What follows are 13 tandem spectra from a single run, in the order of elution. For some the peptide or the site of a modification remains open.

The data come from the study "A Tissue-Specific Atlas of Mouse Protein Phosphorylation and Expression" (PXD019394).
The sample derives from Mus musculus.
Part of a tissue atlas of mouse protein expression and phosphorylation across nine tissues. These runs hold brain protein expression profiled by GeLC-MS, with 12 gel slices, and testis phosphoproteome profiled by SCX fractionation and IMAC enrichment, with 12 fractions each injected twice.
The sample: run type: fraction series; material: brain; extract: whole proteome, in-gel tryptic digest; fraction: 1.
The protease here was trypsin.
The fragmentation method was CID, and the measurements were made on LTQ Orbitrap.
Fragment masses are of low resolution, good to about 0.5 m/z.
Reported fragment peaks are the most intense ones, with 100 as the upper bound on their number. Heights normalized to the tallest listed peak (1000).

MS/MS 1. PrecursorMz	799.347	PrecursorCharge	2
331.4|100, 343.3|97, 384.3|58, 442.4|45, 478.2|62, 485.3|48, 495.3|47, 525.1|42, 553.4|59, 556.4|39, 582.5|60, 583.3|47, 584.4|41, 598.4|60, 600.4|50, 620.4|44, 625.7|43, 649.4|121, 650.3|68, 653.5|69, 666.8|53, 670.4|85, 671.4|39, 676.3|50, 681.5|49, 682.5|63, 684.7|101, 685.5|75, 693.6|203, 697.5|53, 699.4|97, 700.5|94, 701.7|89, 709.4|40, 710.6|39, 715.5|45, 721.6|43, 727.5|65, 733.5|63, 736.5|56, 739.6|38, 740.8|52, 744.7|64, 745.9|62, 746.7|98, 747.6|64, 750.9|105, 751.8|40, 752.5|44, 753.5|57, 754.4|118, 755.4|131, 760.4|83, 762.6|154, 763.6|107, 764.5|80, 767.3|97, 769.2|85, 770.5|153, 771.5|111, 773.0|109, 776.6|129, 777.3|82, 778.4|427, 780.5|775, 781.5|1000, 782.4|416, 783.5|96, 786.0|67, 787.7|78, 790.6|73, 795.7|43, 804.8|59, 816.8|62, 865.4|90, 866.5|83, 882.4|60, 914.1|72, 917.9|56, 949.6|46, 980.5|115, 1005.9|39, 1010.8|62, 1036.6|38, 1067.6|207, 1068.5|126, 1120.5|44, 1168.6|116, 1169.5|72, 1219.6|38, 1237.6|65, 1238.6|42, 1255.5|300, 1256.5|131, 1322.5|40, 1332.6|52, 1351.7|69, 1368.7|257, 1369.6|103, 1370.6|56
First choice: TQLSTSDSEGNSDEK, probability 99%
Peak identities: b3 = 343.3 | y4 = 478.2 | b6-H2O = 600.4 | y6 = 649.4 | y6 isotope = 650.3 | b7-H2O = 715.5 | b7 = 733.5 | y7-H2O = 760.4 | y7 = 778.4 | y8 = 865.4 | b9 = 949.6 | y9 = 980.5 | y10 = 1067.6 | y10 isotope = 1068.5 | b11 = 1120.5 | y11 = 1168.6 | y11 isotope = 1169.5 | y12-H2O = 1237.6 | y12 = 1255.5 | y12 isotope = 1256.5 | y13-NH3 = 1351.7 | y13 = 1368.7 | y13 isotope = 1369.6

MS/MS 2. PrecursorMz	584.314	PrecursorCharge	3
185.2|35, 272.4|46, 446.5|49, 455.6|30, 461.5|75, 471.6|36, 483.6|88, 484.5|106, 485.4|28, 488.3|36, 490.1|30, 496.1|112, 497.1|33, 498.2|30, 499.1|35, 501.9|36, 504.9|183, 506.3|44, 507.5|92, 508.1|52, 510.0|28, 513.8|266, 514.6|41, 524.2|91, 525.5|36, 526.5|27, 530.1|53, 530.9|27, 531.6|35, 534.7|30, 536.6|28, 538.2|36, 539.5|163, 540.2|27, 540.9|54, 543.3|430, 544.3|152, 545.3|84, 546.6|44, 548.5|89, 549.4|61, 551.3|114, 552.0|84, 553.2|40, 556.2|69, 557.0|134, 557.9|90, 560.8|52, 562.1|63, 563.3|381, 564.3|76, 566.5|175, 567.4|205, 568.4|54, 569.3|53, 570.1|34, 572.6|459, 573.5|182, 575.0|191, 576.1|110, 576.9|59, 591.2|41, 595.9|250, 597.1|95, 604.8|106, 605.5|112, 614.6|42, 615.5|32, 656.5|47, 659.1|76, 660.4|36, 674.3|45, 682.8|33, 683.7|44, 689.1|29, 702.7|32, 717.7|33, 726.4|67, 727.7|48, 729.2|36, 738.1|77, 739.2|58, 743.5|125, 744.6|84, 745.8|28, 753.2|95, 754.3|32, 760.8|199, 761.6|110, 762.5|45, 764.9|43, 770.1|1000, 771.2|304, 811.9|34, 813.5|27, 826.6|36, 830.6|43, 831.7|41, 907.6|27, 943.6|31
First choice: VLSSHLM[+15.9949]HSSLPGLTR, probability 99%
Peak identities: y9^2+ = 484.5 | b9^2+ = 504.9 | y14^3+ = 513.8 | b5 = 524.2 | b10-H2O^2+ = 539.5 | y5 = 543.3 | y5 isotope = 544.3 | b10^2+ = 548.5 | b11-H2O^2+ = 595.9 | b11^2+ = 604.8 | y6 = 656.5 | y7 = 743.5 | y14^2+ = 770.1 | y8 = 830.6

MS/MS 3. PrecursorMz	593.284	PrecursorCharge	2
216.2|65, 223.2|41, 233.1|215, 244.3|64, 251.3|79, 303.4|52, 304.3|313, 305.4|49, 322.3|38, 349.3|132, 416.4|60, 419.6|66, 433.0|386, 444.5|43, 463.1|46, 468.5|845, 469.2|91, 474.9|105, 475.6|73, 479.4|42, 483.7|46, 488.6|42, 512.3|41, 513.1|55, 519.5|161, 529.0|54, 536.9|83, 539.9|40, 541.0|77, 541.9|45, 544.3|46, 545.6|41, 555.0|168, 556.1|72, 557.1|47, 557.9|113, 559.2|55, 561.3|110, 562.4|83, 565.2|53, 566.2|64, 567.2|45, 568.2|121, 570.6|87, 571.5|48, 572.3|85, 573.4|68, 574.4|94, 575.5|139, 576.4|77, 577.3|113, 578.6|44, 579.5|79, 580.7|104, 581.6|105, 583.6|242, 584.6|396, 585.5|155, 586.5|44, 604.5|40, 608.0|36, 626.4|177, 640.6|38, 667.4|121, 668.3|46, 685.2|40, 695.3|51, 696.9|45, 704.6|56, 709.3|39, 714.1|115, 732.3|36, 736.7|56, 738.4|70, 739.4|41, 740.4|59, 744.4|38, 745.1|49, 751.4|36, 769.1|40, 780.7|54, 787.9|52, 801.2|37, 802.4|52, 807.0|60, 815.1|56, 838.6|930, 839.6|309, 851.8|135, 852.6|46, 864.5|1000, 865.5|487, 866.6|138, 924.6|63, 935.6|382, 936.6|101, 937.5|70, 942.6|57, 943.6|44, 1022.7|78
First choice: YSAPYC[+57.0215]SLPK, probability 99%
Peak identities: a2 = 223.2 | b2-H2O = 233.1 | y2 = 244.3 | b3-H2O = 304.3 | y7^2+ = 433.0 | y8^2+ = 468.5 | precursor-H2O^2+ = 584.6 | y7 = 864.5 | y7 isotope = 865.5 | y8 = 935.6 | y8 isotope = 936.6

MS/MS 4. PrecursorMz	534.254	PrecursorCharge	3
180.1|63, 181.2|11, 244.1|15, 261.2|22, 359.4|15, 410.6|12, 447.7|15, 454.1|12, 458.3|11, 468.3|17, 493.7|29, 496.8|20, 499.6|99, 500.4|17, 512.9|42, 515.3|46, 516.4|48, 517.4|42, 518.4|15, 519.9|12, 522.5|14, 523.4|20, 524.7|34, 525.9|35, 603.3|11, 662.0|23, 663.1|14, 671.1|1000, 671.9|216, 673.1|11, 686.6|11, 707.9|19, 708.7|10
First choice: LM[+15.9949]PEQSFAHSFYK, probability 60%; anything else, probability 40%
Peak identities: b2 = 261.2 | y8^2+ = 493.7 | y12^3+ = 496.8 | y11-H2O^2+ = 662.0 | y11^2+ = 671.1

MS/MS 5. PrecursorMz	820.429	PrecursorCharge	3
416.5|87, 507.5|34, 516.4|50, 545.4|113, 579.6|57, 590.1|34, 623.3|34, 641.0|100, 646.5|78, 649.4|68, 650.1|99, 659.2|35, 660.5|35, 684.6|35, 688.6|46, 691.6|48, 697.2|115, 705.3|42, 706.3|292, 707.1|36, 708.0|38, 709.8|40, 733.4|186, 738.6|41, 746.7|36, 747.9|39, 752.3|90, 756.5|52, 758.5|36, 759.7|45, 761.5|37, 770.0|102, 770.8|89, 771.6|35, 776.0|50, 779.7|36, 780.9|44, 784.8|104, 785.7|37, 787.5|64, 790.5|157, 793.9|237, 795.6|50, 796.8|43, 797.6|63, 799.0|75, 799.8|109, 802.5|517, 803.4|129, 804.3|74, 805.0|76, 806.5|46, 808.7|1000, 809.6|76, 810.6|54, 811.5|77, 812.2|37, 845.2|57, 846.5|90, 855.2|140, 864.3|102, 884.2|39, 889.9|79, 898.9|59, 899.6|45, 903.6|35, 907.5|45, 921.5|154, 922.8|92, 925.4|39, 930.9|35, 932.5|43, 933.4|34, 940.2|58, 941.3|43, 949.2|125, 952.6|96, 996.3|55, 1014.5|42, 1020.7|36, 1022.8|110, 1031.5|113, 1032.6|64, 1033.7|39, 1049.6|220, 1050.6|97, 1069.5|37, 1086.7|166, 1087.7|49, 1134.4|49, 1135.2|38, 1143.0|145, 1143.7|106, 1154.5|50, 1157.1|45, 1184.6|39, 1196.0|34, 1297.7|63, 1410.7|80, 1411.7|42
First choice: KLLNETSGPEDLIQTSSTEQLR, probability 99%
Peak identities: y3 = 416.5 | y4 = 545.4 | y5 = 646.5 | b13-H2O^2+ = 697.2 | b13^2+ = 706.3 | y6 = 733.4 | b14^2+ = 770.0 | y7-H2O = 802.5 | y7-H2O isotope = 803.4 | y14^2+ = 808.7 | b16-H2O^2+ = 855.2 | b16^2+ = 864.3 | y8 = 921.5 | b18-H2O^2+ = 949.2 | b19^2+ = 1022.8 | y9-H2O = 1031.5 | y9 = 1049.6 | y9 isotope = 1050.6 | b10 = 1069.5 | b20^2+ = 1086.7 | b21^2+ = 1143.0 | b11 = 1184.6 | b12 = 1297.7 | b13 = 1410.7 | b13 isotope = 1411.7

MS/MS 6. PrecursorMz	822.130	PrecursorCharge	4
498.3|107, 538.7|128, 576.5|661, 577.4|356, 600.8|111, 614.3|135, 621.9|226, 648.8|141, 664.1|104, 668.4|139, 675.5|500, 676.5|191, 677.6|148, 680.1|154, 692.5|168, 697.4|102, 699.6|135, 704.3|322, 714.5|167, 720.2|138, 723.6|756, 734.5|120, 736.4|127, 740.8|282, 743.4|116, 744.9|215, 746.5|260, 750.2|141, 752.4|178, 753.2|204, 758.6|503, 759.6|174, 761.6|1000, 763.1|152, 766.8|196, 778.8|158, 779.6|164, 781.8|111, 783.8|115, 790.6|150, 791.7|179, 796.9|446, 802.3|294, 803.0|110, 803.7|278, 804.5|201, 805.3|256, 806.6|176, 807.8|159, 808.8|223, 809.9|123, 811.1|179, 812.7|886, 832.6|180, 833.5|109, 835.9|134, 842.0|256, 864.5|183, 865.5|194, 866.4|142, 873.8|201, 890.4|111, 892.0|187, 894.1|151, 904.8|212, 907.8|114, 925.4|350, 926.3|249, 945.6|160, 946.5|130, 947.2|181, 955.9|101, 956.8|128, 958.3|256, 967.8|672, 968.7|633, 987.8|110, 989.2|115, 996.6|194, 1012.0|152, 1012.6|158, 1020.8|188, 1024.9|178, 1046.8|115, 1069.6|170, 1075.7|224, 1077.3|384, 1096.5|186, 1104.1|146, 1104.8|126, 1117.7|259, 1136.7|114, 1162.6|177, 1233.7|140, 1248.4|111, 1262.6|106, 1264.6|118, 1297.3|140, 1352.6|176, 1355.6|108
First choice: FPTSTYDLSGPEGPGPFEASQSAESAVPASSSK, probability 90%
Peak identities: y6 = 576.5 | y7 = 675.5 | y7 isotope = 676.5 | b6 = 697.4 | y15^2+ = 704.3 | y8 = 746.5 | b7 = 812.7 | y17^2+ = 842.0 | b8 = 925.4 | b8 isotope = 926.3 | y20^2+ = 967.8 | b9 = 1012.6 | b10 = 1069.6 | b23^2+ = 1162.6 | b13 = 1352.6

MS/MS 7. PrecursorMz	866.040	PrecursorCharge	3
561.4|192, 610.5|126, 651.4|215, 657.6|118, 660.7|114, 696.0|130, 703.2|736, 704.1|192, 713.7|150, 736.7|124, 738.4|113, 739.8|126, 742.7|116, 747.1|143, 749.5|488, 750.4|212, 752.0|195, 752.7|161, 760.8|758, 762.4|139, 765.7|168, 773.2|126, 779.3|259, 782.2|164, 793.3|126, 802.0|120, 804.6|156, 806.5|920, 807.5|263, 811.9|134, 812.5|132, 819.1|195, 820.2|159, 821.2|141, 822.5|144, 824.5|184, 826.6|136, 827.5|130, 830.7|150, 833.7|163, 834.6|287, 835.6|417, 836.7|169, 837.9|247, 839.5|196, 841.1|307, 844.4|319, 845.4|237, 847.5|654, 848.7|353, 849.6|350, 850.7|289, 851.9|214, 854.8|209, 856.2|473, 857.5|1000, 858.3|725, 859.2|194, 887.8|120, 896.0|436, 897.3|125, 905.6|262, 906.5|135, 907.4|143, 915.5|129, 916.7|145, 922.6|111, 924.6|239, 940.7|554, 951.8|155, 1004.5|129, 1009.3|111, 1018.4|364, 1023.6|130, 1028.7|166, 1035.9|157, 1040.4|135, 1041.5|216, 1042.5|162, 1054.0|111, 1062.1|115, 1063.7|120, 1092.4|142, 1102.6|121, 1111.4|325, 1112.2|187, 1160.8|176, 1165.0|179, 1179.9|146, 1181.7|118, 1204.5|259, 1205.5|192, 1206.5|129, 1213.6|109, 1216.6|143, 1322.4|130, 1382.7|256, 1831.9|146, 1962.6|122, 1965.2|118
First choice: VC[+57.0215]QEM[+15.9949]YLTYGDGEEVGGMWVEK, probability 90%
Peak identities: y4 = 561.4 | y6 = 749.5 | y6 isotope = 750.4 | b13^2+ = 782.2 | y7 = 806.5 | y7 isotope = 807.5 | b15^2+ = 896.0 | y8 = 905.6 | y8 isotope = 906.5 | b16-H2O^2+ = 915.5 | b16^2+ = 924.6 | b7 = 940.7 | b18^2+ = 1018.4 | b8 = 1041.5 | b8 isotope = 1042.5 | b19-H2O^2+ = 1102.6 | b19^2+ = 1111.4

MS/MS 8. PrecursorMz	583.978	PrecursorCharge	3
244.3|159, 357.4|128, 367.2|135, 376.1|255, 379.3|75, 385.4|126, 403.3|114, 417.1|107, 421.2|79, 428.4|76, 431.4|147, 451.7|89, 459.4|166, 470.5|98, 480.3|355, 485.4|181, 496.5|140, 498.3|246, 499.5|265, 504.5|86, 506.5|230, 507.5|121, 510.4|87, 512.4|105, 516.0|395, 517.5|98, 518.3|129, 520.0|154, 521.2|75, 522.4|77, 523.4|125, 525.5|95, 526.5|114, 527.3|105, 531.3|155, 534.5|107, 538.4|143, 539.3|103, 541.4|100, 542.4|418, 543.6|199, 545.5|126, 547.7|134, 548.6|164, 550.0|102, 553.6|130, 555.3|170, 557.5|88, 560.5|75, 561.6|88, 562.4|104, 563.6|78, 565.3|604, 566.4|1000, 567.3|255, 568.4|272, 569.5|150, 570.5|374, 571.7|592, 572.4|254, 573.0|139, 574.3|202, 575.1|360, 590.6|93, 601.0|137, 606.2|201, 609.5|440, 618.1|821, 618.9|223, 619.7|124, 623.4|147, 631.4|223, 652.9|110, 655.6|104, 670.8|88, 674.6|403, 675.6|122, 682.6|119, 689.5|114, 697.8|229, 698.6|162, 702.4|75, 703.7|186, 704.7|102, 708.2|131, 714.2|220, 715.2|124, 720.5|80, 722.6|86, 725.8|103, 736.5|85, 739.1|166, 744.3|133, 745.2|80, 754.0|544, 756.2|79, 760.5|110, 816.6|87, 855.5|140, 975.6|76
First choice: ETATIGFINNFGQIPK, probability 99%
Peak identities: y2 = 244.3 | y3 = 357.4 | b4 = 403.3 | y8^2+ = 459.4 | y4 = 485.4 | b5-H2O = 498.3 | y9^2+ = 516.0 | b10-H2O^2+ = 522.4 | b10^2+ = 531.3 | y5 = 542.4 | y5 isotope = 543.6 | y11^2+ = 618.1 | y12^2+ = 674.6 | y6 = 689.5 | b7-H2O = 702.4 | b7 = 720.5 | b14^2+ = 754.0 | y14^2+ = 760.5

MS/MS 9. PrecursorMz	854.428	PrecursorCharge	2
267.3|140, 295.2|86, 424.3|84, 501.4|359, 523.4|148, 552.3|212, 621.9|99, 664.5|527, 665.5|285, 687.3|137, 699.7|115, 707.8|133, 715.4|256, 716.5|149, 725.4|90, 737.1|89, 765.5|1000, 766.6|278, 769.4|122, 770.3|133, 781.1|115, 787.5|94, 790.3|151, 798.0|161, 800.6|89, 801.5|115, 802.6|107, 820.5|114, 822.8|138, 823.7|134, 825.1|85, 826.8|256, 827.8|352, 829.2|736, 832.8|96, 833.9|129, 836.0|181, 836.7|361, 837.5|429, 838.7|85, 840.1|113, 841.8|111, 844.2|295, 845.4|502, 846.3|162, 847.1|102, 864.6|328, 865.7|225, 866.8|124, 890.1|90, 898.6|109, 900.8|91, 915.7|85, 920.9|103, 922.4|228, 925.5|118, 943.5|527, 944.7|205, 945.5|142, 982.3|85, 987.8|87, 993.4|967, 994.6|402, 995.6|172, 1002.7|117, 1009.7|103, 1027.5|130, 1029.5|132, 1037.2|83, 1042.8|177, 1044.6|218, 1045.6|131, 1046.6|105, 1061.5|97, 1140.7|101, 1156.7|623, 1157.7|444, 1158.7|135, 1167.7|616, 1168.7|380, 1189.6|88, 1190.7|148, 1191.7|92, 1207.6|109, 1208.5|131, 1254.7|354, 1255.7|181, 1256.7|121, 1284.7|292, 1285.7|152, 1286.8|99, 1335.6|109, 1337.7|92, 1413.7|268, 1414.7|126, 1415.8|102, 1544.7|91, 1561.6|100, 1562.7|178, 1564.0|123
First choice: FFEQYEVTYQILK, probability 90%
Peak identities: a2 = 267.3 | b2 = 295.2 | b3 = 424.3 | y4 = 501.4 | b4 = 552.3 | y5 = 664.5 | y5 isotope = 665.5 | a5 = 687.3 | b5 = 715.4 | b5 isotope = 716.5 | y6 = 765.5 | y6 isotope = 766.6 | y12^2+ = 781.1 | b6 = 844.2 | precursor-H2O^2+ = 845.4 | y7 = 864.6 | y7 isotope = 865.7 | b7-H2O = 925.5 | b7 = 943.5 | y8 = 993.4 | b8-NH3 = 1027.5 | b8 = 1044.6 | b8 isotope = 1045.6 | y9 = 1156.7 | y9 isotope = 1157.7 | b9-H2O = 1189.6 | b9 = 1207.6 | y10 = 1284.7 | y10 isotope = 1285.7 | b10 = 1335.6 | y11 = 1413.7 | y11 isotope = 1414.7 | b12-NH3 = 1544.7 | b12 = 1561.6

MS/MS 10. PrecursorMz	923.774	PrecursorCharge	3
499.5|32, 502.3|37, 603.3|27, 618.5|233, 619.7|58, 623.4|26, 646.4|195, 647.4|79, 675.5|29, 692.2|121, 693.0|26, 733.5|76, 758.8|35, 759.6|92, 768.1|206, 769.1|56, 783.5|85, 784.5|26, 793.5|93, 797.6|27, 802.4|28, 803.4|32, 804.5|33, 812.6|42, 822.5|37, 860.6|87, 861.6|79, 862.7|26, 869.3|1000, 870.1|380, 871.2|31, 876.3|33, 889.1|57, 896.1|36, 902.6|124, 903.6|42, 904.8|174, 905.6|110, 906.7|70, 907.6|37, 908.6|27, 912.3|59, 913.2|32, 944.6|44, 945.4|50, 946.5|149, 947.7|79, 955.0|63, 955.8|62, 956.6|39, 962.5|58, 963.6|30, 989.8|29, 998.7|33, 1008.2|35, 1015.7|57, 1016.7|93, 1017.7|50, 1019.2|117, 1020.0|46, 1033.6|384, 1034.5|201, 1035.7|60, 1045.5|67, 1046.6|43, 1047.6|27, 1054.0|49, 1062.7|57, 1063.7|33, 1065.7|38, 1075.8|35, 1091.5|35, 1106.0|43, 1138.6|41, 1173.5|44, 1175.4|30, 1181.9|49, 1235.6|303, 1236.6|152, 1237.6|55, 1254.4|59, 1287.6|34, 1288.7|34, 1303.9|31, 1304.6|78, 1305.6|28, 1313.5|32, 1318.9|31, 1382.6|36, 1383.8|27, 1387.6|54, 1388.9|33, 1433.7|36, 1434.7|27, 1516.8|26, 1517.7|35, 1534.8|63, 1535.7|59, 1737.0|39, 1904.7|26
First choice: QIC[+57.0215]AFLQTAPEQFPSEEFPVSESK, probability 90%
Peak identities: b5-NH3 = 603.3 | y11^2+ = 618.5 | y6 = 646.4 | y6 isotope = 647.4 | y12^2+ = 692.2 | b6 = 733.5 | b13^2+ = 768.1 | y7 = 793.5 | y15^2+ = 869.3 | y16^2+ = 904.8 | b8-H2O = 944.6 | y17^2+ = 955.0 | b8 = 962.5 | b8 isotope = 963.6 | b9-NH3 = 1016.7 | b9-NH3 isotope = 1017.7 | y18^2+ = 1019.2 | b9 = 1033.6 | b18^2+ = 1062.7 | y10 = 1138.6 | y11 = 1235.6 | y11 isotope = 1236.6 | y12 = 1382.6 | y12 isotope = 1383.8 | b13-H2O = 1516.8 | b13 = 1534.8 | b13 isotope = 1535.7 | y15 = 1737.0

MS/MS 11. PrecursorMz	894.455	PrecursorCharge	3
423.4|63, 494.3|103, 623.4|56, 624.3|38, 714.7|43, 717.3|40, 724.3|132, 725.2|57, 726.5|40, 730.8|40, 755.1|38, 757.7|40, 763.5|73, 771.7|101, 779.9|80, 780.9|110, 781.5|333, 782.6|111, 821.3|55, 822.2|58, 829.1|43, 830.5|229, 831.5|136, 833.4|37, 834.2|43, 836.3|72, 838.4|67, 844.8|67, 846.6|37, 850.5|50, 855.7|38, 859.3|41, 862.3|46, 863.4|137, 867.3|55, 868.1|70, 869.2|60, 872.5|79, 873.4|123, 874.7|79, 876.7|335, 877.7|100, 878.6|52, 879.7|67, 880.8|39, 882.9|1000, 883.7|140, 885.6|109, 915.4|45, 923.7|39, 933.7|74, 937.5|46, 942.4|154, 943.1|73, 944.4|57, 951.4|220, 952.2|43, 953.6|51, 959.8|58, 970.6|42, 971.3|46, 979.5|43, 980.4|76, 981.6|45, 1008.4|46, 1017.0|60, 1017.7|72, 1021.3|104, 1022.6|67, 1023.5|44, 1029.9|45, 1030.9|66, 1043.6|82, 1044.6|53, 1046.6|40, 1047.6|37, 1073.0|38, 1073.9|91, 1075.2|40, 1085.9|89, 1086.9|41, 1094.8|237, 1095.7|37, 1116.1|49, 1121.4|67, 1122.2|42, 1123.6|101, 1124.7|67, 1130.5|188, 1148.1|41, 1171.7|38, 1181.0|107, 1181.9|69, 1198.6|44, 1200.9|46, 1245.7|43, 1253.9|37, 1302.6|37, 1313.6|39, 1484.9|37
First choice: QQKEEETILVFNVTQLGTEATM[+15.9949]R, probability 99%
Peak identities: y4 = 494.3 | y5 = 623.4 | y6 = 724.3 | y6 isotope = 725.2 | b13^2+ = 779.9 | y7 = 781.5 | y7 isotope = 782.6 | b14^2+ = 830.5 | b7 = 873.4 | b15-H2O^2+ = 885.6 | b16-H2O^2+ or b16-NH3^2+ = 942.4 | b16^2+ = 951.4 | b18-H2O^2+ = 1021.3 | y9 = 1022.6 | y9 isotope = 1023.5 | b19-H2O^2+ = 1085.9 | b19^2+ = 1094.8 | y10 = 1123.6 | y10 isotope = 1124.7 | b20^2+ = 1130.5 | b21^2+ = 1181.0 | b10 = 1198.6

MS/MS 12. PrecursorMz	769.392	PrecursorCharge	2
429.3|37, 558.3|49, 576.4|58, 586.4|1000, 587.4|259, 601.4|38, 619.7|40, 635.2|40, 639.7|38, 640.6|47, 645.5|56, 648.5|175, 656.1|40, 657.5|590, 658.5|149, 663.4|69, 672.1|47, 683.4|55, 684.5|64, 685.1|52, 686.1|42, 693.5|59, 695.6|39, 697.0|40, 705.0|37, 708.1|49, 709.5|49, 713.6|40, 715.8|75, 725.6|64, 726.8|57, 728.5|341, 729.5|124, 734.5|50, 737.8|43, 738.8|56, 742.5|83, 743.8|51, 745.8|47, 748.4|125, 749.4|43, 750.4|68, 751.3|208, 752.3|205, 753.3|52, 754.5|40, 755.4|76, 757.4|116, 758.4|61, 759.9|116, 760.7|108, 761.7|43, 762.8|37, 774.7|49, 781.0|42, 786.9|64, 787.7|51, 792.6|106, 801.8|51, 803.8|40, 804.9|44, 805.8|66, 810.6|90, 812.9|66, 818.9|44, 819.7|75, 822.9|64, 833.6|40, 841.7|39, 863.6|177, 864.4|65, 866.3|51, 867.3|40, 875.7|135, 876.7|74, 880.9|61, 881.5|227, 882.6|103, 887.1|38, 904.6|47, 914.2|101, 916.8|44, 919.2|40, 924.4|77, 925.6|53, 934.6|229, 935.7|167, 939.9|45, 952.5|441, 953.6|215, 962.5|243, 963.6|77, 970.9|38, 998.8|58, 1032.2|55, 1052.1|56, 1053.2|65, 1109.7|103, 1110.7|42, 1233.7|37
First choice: EIWFSFAAPTNVR, probability 99%
Peak identities: b3 = 429.3 | b4 = 576.4 | y5 = 586.4 | y5 isotope = 587.4 | b5-H2O = 645.5 | y11^2+ = 648.5 | y6 = 657.5 | y6 isotope = 658.5 | b5 = 663.4 | y7 = 728.5 | y7 isotope = 729.5 | b6 = 810.6 | b7-H2O = 863.6 | b7-H2O isotope = 864.4 | y8 = 875.7 | y8 isotope = 876.7 | b7 = 881.5 | b7 isotope = 882.6 | b8-H2O = 934.6 | b8-H2O isotope = 935.7 | b8 = 952.5 | b8 isotope = 953.6 | y9 = 962.5 | y9 isotope = 963.6 | y10 = 1109.7 | y10 isotope = 1110.7

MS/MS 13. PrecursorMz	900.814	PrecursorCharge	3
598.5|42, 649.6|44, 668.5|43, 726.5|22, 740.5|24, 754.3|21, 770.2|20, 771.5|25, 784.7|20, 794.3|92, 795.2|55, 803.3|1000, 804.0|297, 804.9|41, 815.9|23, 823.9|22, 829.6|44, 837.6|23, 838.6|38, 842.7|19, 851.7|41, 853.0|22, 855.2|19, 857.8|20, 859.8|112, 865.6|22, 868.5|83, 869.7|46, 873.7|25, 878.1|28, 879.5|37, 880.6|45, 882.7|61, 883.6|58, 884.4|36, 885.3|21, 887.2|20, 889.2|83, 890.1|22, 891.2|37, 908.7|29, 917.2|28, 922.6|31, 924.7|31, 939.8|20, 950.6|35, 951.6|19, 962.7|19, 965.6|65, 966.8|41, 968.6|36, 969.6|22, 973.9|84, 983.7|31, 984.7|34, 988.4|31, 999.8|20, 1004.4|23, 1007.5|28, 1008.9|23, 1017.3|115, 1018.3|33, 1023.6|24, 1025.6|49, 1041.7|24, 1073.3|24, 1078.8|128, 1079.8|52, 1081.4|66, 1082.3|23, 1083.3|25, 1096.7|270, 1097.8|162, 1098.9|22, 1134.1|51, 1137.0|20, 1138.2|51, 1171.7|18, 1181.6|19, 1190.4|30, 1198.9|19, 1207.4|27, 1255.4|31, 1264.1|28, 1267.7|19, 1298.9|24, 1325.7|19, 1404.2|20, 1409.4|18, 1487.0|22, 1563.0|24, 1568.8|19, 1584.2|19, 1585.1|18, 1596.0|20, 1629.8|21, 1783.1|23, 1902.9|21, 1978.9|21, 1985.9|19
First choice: LEALLQSIDLPPLNSANNAQYFLR, probability 85%; LEALLQSIDLPPLNASNNAQYFLR, probability 5%
These differ by one swap of neighbours.
Peak identities, taking the likeliest candidate: y4 = 598.5 | b6 = 668.5 | y5 = 726.5 | b15-H2O^2+ or y14-H2O^2+ = 794.3 | y14^2+ or b15^2+ = 803.3 | b16^2+ = 838.6 | y15^2+ = 859.8 | b8 = 868.5 | b8 isotope = 869.7 | y16^2+ = 917.2 | b9-H2O = 965.6 | y17^2+ = 973.9 | b9 = 983.7 | y18^2+ = 1017.3 | y8 = 1025.6 | b10-H2O or y9-H2O = 1078.8 | y19^2+ = 1081.4 | b10 or y9 = 1096.7